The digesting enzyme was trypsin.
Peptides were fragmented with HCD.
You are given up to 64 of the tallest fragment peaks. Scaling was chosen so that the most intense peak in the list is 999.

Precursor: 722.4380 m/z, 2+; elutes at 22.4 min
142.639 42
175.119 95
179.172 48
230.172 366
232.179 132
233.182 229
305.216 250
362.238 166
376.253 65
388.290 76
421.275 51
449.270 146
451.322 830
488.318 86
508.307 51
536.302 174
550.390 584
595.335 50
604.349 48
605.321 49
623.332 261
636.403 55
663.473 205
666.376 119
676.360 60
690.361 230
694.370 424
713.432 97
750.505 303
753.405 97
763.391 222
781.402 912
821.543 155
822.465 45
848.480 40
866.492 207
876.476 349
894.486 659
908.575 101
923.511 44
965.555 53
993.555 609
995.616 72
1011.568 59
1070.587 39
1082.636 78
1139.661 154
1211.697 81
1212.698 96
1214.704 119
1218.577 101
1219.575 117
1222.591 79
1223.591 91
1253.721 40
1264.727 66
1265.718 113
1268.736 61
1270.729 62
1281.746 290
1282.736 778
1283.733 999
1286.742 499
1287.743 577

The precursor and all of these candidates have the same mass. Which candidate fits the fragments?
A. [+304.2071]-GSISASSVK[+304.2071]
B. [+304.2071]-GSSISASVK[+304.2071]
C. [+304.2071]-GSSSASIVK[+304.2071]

[+304.2071]-GSSSASIVK[+304.2071], option C. b and y ions with a match: 8 for A, 10 for B and 16 for C.

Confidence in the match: very high
Fragment ions:
305.22 → whole tag
362.24 → b1
421.28 → a2
449.27 → b2
451.32 → y1
508.31 → a3
536.30 → b3
550.39 → y2
595.34 → a4
605.32 → b4-H2O
623.33 → b4
663.47 → y3
666.38 → a5
676.36 → b5-H2O
694.37 → b5
713.43 → precursor-H2O++
750.51 → y4
753.41 → a6
763.39 → b6-H2O
781.40 → b6
821.54 → y5
866.49 → a7
876.48 → b7-H2O
894.49 → b7
908.58 → y6
965.56 → a8
993.56 → b8
995.62 → y7
1082.64 → y8